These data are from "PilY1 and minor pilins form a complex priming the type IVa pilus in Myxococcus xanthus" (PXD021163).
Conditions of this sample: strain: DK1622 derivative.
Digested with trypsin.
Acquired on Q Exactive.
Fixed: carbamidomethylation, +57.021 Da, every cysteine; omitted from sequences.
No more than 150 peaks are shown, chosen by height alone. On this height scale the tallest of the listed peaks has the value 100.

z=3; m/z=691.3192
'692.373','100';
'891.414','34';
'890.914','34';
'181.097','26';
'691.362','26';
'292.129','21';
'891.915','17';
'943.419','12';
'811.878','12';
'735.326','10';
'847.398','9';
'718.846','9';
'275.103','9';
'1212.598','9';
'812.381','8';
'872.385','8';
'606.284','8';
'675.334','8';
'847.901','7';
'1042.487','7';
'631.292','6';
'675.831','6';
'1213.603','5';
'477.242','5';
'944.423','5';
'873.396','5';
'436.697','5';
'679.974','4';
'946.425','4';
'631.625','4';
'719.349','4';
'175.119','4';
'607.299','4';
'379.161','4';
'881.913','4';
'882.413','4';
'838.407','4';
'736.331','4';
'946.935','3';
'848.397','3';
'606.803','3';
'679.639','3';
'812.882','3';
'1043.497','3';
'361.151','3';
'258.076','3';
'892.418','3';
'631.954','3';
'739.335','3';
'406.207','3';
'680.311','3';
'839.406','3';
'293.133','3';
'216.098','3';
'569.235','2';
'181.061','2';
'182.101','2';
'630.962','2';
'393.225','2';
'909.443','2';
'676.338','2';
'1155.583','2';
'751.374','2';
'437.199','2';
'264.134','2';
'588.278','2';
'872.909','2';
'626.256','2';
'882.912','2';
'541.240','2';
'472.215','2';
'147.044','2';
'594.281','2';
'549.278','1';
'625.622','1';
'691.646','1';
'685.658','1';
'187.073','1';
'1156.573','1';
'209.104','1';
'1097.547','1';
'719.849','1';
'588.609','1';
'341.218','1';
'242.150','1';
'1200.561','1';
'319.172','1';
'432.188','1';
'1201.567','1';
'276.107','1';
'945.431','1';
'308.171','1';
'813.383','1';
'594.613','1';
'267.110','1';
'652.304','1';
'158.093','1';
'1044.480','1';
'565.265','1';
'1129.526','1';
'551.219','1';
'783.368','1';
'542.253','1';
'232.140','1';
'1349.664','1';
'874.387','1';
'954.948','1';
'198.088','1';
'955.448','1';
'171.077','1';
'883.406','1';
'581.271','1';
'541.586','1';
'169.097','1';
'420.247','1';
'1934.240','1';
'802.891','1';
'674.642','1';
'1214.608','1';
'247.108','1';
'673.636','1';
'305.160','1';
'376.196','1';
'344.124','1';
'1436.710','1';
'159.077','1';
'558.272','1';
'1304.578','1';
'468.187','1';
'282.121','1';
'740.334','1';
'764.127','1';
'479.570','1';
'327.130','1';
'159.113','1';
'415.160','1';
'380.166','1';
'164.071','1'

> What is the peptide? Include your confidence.
YQSAGESHGLVAHEEASSGR
Probability correct: 99%

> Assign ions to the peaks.
158.093 [y1-NH3]; 159.077 [int(SA)]; 175.119 [y1]; 187.073 [int(GE)]; 198.088 [int(QS-H2O)]; 209.104 [int(AH)]; 216.098 [int(QS)]; 232.140 [y2]; 264.134 [a2]; 267.110 [int(HE)]; 275.103 [b2-NH3]; 276.107 [b2-NH3 isotope]; 282.121 [int(SHG)]; 292.129 [b2]; 293.133 [b2 isotope]; 308.171 [int(HGL)]; 319.172 [y3]; 341.218 [int(GLVA)]; 361.151 [b3-H2O]; 379.161 [b3]; 380.166 [b3 isotope]; 406.207 [y4]; 432.188 [b4-H2O]; 436.697 [y8++]; 437.199 [y8++ isotope]; 472.215 [y9++]; 477.242 [y5]; 565.265 [b11++]; 588.278 [y6-H2O]; 594.281 [y18+++]; 594.613 [y18+++ isotope]; 606.284 [y6]; 606.803 [y12++]; 607.299 [y12++ isotope]; 675.334 [y13++]; 675.831 [y13++ isotope]; 676.338 [y13++ 2nd isotope]; 718.846 [y14++]; 719.349 [y14++ isotope]; 719.849 [y14++ 2nd isotope]; 735.326 [y7]; 736.331 [y7 isotope]; 783.368 [y15++]; 811.878 [y16++]; 812.381 [y16++ isotope]; 812.882 [y16++ 2nd isotope]; 813.383 [y16++ 3rd isotope]; 847.398 [y17++]; 847.901 [y17++ isotope]; 848.397 [y17++ 2nd isotope]; 872.385 [y8]; 873.396 [y8 isotope]; 881.913 [y18-H2O++]; 882.413 [y18-H2O++ isotope]; 882.912 [y18-H2O++ 2nd isotope]; 883.406 [y18-H2O++ 3rd isotope]; 890.914 [y18++]; 891.414 [y18++ isotope]; 891.915 [y18++ 2nd isotope]; 892.418 [y18++ 3rd isotope]; 943.419 [y9]; 944.423 [y9 isotope]; 945.431 [y9 2nd isotope]; 946.425 [y19-NH3++]; 946.935 [y19-NH3++ isotope]; 954.948 [y19++]; 955.448 [y19++ isotope]; 1042.487 [y10]; 1043.497 [y10 isotope]; 1129.526 [b11]; 1155.583 [y11]; 1200.561 [b12]; 1201.567 [b12 isotope]; 1212.598 [y12]; 1213.603 [y12 isotope]; 1214.608 [y12 2nd isotope]; 1349.664 [y13]